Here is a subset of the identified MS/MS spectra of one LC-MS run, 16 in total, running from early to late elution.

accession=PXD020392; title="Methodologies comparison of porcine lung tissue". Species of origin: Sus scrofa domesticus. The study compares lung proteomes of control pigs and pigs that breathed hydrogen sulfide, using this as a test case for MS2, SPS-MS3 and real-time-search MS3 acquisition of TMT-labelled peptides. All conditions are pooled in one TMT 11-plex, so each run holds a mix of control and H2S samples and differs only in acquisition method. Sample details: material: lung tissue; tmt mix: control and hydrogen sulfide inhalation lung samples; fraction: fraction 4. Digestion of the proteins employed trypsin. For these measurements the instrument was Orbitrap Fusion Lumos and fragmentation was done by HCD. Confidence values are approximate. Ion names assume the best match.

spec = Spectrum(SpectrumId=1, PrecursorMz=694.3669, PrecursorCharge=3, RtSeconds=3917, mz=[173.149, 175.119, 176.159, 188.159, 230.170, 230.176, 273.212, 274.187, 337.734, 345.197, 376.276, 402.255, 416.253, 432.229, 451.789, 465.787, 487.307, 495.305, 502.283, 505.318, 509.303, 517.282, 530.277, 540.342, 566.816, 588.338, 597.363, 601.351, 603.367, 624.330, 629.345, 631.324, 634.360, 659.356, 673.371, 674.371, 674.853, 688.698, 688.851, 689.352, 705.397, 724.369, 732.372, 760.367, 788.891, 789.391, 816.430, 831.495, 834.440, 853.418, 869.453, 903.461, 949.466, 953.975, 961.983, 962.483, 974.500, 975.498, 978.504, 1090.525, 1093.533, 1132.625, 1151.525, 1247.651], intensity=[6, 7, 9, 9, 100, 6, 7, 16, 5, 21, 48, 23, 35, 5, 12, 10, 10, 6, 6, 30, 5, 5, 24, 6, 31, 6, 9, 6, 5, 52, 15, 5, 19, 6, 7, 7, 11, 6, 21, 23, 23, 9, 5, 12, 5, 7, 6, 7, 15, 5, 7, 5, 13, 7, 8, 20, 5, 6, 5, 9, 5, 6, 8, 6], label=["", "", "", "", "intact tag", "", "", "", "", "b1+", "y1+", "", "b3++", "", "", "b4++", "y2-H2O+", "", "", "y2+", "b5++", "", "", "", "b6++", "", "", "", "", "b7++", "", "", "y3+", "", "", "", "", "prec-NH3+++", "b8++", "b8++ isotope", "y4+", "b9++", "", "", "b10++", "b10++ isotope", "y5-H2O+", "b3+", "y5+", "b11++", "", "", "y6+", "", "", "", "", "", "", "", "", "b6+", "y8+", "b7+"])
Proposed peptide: (tmt)-DK(tmt)EVSDDEAEEK(tmt)
Match probability: 0.99
Observed mass: 2080.079 Da

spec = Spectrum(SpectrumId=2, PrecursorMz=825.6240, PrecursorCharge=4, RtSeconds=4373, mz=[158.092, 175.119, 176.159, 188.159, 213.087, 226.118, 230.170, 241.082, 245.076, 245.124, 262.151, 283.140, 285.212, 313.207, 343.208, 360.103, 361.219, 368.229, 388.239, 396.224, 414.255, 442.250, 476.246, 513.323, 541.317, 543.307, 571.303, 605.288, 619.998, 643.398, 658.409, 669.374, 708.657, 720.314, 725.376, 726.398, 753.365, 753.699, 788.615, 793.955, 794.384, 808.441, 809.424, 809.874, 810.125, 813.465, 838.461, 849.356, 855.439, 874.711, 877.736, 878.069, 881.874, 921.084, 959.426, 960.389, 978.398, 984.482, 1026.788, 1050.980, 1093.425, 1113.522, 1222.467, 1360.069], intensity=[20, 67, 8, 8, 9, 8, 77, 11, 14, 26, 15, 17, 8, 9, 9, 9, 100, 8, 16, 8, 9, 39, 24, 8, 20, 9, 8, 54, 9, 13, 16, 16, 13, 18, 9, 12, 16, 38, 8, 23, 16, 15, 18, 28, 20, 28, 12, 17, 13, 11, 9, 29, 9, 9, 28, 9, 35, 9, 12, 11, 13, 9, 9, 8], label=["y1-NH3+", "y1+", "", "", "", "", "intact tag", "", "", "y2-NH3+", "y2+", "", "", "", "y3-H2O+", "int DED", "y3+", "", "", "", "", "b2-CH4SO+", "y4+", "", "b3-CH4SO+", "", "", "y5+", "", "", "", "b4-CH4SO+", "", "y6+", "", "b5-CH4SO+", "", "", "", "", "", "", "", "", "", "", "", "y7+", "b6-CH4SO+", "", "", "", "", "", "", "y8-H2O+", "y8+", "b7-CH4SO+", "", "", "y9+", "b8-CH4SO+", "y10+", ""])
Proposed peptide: (tmt)-M(ox)EVQGEEEK(tmt)REEEEDEEDEDVSR
Match probability: 0.90
Observed mass: 3298.467 Da

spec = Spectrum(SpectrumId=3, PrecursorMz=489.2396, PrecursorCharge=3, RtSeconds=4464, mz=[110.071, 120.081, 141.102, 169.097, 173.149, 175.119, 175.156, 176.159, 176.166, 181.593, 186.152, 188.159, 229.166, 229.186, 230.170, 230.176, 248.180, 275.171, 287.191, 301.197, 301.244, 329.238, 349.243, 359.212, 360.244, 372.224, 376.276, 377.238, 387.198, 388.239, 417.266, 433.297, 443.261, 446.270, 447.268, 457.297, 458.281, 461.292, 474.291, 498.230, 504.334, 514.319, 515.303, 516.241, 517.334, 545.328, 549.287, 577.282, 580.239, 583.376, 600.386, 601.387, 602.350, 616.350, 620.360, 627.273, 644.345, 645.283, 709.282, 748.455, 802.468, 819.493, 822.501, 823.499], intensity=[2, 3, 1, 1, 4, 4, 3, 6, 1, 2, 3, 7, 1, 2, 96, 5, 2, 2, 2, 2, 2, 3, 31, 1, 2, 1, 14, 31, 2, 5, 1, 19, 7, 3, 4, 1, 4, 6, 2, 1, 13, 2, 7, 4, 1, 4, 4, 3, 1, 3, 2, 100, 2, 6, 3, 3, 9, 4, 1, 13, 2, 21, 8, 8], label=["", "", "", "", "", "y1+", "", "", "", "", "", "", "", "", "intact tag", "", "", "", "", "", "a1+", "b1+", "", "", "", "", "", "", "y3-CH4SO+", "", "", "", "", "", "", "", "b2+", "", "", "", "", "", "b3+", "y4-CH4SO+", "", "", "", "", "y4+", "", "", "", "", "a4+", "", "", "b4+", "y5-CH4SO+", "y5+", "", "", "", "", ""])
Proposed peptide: (tmt)-VEGELEEM(ox)ER
Match probability: 0.90
Observed mass: 1464.697 Da

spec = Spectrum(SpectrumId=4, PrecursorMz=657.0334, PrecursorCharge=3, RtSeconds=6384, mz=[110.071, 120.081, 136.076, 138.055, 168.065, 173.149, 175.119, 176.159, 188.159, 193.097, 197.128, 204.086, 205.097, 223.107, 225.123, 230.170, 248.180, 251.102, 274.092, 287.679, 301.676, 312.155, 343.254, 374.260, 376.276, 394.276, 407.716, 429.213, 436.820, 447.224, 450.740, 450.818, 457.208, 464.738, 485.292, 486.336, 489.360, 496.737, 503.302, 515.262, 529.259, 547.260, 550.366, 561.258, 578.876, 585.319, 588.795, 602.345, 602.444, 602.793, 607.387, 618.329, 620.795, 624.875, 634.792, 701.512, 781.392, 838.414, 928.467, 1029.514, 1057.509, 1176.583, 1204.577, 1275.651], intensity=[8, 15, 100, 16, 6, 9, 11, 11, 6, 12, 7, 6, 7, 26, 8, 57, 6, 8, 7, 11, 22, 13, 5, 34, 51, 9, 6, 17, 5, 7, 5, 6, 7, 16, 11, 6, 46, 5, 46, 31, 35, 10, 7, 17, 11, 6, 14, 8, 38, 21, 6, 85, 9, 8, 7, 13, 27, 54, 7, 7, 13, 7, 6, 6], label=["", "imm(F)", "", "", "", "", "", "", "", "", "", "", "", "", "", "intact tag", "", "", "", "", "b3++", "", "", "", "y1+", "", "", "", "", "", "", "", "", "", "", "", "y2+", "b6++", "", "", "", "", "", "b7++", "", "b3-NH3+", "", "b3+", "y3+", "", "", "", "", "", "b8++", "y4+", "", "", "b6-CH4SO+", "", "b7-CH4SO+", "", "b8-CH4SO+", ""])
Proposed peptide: (tmt)-RTDM(ox)ENEFVIIK(tmt)
Match probability: 0.99
Observed mass: 1968.078 Da

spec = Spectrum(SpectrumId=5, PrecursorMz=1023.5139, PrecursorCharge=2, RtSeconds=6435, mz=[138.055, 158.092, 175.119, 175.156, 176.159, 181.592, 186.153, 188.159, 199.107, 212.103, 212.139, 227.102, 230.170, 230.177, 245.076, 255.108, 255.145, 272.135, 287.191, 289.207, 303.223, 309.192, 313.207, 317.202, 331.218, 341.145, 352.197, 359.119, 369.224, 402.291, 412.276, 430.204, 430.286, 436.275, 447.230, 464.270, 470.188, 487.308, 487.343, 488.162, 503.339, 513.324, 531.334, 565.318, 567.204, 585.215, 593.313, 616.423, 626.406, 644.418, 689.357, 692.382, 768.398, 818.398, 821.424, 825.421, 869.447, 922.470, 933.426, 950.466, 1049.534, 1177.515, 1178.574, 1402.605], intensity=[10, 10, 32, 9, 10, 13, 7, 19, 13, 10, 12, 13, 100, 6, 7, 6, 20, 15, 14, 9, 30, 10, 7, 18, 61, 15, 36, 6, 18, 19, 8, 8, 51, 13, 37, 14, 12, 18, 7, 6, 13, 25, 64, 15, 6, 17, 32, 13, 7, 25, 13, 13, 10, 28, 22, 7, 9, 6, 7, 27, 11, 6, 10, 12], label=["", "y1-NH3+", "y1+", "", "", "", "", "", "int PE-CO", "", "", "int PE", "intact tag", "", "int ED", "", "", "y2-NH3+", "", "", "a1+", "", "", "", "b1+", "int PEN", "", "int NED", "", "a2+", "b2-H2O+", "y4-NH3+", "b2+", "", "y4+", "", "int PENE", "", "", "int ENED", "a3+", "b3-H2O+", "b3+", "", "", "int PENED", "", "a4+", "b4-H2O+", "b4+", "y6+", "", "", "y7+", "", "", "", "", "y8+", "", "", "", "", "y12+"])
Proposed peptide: (tmt)-TVTLPENEDELEGTNR
Match probability: 0.99
Observed mass: 2045.013 Da
Probable co-eluting peptide: (tmt)-SFEVEEVETPNSTPPR (2+), giving 369.224: y3+ | 464.270: b2+ | 593.313: b3+ | 692.382: b4+ | 768.398: y7+ | 821.424: b5+ | 869.447: y8+ | 950.466: b6+ | 1049.534: b7+ | 1178.574: b8+

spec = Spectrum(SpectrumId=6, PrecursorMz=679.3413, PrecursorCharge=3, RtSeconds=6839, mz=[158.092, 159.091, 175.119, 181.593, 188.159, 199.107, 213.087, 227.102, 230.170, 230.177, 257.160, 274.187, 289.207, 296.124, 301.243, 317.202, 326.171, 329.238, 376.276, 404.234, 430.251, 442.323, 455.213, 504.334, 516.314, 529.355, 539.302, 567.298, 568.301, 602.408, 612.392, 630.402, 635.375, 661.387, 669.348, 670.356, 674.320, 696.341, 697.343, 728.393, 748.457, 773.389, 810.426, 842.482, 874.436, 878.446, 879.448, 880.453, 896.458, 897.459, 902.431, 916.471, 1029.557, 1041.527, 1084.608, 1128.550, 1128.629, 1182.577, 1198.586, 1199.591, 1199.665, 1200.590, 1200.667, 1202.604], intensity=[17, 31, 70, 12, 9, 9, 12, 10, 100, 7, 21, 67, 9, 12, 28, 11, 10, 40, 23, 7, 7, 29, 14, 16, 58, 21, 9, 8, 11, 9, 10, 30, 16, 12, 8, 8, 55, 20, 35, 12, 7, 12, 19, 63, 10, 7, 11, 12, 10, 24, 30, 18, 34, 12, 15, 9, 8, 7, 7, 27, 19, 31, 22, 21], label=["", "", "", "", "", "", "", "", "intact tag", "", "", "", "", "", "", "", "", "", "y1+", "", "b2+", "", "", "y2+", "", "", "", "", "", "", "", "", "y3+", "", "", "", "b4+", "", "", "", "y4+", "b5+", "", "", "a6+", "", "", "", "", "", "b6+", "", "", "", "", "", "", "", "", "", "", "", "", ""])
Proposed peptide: (tmt)-AEEDVEPEC(cam)IMQK(tmt)
Match probability: 0.90
Observed mass: 2035.002 Da
Probable co-eluting peptide: (tmt)-VLSTPDLEVR (2+), giving 175.119: y1+ | 274.187: y2+ | 442.323: b2+ | 516.314: y4+ | 529.355: b3+ | 630.402: b4+ | 728.393: y6+ | 842.482: b6+ | 916.471: y8+ | 1029.557: y9+ | 1084.608: b8+

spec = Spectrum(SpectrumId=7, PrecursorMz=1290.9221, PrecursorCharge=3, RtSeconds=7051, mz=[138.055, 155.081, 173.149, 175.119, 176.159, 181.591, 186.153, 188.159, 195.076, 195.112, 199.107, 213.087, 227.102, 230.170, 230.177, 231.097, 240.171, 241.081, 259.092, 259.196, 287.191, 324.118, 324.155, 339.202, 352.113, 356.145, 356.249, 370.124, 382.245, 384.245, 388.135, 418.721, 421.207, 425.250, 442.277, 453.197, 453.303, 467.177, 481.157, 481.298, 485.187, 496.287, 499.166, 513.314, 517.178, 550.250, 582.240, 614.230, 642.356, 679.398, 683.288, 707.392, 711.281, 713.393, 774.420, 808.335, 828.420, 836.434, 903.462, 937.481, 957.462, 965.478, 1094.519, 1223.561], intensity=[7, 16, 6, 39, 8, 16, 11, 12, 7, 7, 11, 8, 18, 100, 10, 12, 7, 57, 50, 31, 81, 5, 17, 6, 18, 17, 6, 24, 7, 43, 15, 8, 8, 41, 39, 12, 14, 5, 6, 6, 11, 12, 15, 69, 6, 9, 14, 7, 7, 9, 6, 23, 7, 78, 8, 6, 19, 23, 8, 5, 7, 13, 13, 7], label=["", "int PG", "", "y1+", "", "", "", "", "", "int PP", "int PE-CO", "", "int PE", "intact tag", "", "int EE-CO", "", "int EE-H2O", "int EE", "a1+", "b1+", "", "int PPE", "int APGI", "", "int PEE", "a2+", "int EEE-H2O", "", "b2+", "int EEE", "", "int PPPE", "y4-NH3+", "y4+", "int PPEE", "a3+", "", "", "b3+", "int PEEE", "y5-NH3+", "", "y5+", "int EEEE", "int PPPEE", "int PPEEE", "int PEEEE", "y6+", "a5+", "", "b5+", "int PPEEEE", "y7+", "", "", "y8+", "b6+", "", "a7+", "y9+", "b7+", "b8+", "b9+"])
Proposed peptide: (tmt)-GPPPEEEEEEEEEEEEEEATK(tmt)EDAEAPGIR
Match probability: 0.99
Observed mass: 3869.744 Da

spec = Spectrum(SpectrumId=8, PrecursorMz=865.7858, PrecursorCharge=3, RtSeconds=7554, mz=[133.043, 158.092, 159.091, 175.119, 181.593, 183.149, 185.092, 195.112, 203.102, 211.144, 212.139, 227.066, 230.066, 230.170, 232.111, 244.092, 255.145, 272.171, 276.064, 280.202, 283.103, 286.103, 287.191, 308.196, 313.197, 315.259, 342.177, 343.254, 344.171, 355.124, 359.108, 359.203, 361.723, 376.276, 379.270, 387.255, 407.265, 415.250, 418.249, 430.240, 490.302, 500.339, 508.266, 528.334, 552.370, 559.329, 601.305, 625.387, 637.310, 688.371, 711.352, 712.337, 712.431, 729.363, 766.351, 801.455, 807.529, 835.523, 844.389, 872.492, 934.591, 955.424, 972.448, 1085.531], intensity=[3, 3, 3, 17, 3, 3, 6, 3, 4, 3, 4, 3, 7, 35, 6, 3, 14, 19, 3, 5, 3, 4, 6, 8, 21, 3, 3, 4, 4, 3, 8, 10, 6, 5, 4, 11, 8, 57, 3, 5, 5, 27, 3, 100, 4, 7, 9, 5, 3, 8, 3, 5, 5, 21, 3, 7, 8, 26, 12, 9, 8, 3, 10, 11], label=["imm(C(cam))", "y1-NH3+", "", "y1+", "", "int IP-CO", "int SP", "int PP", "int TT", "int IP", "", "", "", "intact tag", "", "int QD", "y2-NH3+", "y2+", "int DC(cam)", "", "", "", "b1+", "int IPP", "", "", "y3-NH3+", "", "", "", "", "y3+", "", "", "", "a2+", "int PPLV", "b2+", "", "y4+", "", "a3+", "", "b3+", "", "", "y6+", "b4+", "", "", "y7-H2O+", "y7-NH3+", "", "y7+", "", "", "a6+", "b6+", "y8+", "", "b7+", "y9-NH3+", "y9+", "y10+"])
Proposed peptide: (tmt)-GQIPPLVTTDC(cam)VIQDQGNASPR
Match probability: 0.99
Observed mass: 2594.336 Da

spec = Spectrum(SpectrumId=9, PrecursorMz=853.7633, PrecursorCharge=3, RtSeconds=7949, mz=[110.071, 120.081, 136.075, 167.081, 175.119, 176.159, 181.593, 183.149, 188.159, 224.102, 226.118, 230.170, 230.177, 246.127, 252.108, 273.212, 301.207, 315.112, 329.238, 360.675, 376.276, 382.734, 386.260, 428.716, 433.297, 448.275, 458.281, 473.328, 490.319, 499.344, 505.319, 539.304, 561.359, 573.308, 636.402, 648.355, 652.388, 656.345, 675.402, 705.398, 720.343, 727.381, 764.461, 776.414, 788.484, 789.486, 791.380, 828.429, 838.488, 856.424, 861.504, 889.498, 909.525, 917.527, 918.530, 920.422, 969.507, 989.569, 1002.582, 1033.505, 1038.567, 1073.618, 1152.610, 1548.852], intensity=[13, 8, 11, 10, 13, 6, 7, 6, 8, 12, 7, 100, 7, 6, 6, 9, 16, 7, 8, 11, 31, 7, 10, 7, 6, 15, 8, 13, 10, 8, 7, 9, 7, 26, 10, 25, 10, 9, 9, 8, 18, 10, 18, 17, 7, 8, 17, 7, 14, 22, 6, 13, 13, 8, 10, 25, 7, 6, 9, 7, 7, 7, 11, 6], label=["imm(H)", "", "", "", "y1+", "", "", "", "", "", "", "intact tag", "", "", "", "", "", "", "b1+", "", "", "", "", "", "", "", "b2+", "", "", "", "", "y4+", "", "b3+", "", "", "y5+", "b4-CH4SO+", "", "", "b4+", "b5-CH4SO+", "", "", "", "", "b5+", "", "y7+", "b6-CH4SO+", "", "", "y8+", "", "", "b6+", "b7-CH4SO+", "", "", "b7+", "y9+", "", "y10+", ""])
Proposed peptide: (tmt)-VEDM(ox)AELTC(cam)LNEASVLHNLR
Match probability: 0.99
Observed mass: 2558.268 Da
Probable co-eluting peptide: (tmt)-AFINLEAAGVGGK(tmt) (2+), giving 376.276: y1+ | 433.297: y2+ | 448.275: b2+ | 490.319: y3+ | 561.359: b3+ | 675.402: b4+ | 788.484: b5+ | 917.527: b6+

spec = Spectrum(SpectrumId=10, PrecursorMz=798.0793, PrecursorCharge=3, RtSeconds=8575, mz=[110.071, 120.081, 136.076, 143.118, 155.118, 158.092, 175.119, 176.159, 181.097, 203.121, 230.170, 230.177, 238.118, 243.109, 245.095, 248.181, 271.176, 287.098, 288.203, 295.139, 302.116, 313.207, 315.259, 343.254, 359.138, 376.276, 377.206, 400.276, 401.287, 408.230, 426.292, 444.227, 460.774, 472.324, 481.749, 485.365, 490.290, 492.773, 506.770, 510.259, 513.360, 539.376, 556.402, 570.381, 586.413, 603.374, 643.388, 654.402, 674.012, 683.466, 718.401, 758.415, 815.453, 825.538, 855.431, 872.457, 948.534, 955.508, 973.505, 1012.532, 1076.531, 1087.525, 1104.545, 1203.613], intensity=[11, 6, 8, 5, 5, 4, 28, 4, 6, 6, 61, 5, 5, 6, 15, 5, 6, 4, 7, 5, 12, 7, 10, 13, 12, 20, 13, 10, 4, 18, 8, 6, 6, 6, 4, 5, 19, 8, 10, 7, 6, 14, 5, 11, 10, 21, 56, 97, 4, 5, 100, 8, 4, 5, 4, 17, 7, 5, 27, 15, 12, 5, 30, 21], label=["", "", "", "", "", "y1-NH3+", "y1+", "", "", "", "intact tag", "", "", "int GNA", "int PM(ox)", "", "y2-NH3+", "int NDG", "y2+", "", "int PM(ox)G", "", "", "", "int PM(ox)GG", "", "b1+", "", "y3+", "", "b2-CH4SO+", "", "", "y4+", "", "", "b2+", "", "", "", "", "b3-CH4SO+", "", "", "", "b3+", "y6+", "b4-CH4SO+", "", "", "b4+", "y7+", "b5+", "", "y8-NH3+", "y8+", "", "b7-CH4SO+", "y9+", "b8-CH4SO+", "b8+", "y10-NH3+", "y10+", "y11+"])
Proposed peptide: (tmt)-M(ox)LLDPM(ox)GGIVMTNDGNAILR
Match probability: 0.99
Observed mass: 2391.216 Da

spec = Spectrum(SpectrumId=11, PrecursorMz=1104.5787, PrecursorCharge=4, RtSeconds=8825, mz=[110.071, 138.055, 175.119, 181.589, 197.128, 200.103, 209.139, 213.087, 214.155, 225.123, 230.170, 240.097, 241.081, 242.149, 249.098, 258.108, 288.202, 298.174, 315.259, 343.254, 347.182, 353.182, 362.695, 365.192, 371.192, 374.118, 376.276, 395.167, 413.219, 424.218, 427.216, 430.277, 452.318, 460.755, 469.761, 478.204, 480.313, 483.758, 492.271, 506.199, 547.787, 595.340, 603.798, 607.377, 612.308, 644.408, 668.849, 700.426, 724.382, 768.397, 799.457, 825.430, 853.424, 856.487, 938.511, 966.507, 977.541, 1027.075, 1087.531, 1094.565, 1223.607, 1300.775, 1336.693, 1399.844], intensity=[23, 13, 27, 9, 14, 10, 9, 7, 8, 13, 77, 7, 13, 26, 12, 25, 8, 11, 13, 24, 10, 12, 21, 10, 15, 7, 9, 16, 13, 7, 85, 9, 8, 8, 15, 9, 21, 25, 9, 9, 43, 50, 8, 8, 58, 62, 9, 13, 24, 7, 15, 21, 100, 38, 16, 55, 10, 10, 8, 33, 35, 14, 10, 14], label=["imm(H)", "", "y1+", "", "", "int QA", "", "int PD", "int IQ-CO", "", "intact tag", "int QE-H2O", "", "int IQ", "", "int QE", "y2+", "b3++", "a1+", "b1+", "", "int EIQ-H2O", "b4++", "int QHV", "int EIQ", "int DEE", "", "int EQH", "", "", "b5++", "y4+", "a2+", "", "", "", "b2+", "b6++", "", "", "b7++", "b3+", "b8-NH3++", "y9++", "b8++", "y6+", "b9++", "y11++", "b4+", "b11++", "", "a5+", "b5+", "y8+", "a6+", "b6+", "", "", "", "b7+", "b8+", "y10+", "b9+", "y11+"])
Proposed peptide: (tmt)-LHDEEIQELQAQIQEQHVQIDM(ox)DVSK(tmt)PDLTAALR
Match probability: 0.99
Observed mass: 4414.286 Da

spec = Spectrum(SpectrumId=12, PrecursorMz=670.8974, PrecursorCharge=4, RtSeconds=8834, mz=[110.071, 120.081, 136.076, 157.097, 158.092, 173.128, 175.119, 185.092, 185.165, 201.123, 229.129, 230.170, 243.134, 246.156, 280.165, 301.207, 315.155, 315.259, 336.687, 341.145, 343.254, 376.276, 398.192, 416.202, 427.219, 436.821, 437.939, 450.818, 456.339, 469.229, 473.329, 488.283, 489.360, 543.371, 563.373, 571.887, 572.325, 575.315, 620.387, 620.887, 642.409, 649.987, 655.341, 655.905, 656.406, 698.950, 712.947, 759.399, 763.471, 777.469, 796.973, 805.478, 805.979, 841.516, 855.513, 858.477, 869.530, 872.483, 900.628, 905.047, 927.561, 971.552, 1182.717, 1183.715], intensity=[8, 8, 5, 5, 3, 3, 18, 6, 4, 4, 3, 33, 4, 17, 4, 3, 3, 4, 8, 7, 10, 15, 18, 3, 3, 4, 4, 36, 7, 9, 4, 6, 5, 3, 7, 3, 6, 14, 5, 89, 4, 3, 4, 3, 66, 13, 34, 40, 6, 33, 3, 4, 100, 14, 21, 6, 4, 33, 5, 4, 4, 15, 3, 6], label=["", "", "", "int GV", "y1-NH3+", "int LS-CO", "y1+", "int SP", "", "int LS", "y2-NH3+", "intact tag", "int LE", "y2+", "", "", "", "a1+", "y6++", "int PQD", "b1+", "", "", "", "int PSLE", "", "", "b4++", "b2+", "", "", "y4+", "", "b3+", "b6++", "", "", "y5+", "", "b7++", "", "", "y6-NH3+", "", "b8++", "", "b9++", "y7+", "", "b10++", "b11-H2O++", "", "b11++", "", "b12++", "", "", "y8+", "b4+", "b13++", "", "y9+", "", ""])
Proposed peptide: (tmt)-LLSK(tmt)PQDALEGVVLSPSLEAR
Match probability: 0.99
Observed mass: 2679.560 Da

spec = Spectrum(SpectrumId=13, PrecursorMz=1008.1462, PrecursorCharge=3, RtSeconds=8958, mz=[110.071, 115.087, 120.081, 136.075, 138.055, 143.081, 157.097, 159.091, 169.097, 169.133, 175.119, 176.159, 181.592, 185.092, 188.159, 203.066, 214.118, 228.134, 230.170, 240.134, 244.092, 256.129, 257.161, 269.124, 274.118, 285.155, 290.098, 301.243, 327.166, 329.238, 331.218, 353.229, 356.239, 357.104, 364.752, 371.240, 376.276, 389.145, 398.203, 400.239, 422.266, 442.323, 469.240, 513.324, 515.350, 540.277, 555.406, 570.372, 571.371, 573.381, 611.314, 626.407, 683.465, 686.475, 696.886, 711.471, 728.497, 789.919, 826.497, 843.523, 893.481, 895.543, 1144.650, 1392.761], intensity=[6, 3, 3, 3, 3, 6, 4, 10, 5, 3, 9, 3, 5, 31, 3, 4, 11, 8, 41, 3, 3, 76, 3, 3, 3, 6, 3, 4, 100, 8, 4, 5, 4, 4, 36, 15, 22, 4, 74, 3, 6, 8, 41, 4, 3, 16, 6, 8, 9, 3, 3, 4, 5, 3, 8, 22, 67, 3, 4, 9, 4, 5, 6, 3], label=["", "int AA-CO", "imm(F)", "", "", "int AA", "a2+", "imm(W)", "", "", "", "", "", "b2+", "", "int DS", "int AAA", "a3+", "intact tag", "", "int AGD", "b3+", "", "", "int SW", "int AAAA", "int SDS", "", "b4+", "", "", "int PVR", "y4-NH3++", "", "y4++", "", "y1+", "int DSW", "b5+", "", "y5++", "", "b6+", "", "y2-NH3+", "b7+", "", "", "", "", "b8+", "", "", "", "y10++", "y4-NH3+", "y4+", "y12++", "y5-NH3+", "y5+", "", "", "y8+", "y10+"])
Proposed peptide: (ac)-AAAAAAAAAGDSDSWDADTFSVDDPVRK(tmt)
Match probability: 0.90
Observed mass: 3021.417 Da

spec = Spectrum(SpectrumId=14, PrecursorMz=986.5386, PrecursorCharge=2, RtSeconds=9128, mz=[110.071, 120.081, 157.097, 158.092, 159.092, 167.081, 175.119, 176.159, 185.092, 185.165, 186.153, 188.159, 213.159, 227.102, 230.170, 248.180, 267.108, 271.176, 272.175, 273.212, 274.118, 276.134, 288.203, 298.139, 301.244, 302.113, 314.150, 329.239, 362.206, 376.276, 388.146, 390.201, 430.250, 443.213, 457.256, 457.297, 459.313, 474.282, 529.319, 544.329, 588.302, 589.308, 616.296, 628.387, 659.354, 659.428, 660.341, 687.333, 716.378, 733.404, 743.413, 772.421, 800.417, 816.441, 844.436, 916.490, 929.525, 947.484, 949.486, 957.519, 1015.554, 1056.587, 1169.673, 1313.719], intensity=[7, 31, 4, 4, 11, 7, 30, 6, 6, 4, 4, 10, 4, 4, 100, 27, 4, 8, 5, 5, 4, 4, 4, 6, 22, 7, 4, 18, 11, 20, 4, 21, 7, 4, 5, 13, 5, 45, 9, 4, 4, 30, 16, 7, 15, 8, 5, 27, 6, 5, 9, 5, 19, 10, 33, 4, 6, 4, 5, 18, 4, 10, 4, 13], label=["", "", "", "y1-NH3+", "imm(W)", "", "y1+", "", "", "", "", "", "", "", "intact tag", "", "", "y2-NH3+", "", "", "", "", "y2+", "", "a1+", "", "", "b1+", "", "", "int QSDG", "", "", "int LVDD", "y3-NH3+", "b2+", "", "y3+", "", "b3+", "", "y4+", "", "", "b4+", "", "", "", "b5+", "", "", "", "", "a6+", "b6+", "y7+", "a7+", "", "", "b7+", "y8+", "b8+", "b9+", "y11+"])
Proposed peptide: (tmt)-VQSDGQIVLVDDWIR
Match probability: 0.99
Observed mass: 1971.063 Da

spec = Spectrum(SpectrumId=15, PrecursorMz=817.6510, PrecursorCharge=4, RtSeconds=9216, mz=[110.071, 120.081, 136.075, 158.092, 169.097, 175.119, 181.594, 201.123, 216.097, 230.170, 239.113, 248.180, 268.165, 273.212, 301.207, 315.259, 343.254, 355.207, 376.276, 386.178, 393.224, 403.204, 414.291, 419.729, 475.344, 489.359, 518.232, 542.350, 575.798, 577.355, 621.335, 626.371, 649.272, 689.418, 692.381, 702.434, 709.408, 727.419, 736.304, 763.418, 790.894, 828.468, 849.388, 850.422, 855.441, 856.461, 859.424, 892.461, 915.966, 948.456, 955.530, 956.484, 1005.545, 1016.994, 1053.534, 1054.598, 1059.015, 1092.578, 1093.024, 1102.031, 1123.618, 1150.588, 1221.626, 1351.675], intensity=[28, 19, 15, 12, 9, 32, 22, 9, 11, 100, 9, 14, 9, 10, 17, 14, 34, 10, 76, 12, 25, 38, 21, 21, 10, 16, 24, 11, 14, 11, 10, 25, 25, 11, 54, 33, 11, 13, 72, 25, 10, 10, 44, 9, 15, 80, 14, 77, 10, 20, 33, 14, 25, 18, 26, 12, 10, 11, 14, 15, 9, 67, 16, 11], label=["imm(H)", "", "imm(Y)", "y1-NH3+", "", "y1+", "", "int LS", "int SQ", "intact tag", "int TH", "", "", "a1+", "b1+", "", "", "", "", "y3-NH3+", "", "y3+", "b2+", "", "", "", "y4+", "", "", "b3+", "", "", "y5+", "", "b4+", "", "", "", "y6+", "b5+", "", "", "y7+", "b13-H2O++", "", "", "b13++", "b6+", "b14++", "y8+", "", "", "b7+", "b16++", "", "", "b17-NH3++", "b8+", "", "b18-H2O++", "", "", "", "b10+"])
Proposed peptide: (tmt)-ALYDAELSQMQTHISDTSVVLSMDNNR
Match probability: 0.99
Observed mass: 3266.575 Da

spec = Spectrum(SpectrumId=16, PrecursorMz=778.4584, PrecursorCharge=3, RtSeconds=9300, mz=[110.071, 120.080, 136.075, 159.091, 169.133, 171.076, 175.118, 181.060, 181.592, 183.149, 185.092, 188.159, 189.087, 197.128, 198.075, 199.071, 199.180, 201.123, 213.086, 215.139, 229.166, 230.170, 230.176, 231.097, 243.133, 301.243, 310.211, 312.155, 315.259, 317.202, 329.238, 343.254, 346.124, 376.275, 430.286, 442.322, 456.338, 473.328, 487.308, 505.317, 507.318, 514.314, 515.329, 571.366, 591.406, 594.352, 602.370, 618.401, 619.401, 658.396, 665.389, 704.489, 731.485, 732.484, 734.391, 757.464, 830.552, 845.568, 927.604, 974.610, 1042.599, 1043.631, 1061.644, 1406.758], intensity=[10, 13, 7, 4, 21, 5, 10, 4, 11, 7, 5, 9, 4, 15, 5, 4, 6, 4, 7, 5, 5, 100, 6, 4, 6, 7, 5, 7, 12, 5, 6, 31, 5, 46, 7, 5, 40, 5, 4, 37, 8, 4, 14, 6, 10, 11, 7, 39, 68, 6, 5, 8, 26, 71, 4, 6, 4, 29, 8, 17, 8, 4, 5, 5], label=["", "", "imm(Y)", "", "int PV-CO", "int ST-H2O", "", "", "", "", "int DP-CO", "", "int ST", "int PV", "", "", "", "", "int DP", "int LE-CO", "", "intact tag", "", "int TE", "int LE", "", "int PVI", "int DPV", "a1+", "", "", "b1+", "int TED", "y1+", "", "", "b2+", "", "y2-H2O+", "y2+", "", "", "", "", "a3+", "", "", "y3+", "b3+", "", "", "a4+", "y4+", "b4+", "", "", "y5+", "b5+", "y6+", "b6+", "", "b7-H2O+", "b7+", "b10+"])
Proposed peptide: (tmt)-LLYLLESTEDPVIIEK(tmt)
Match probability: 0.99
Observed mass: 2332.353 Da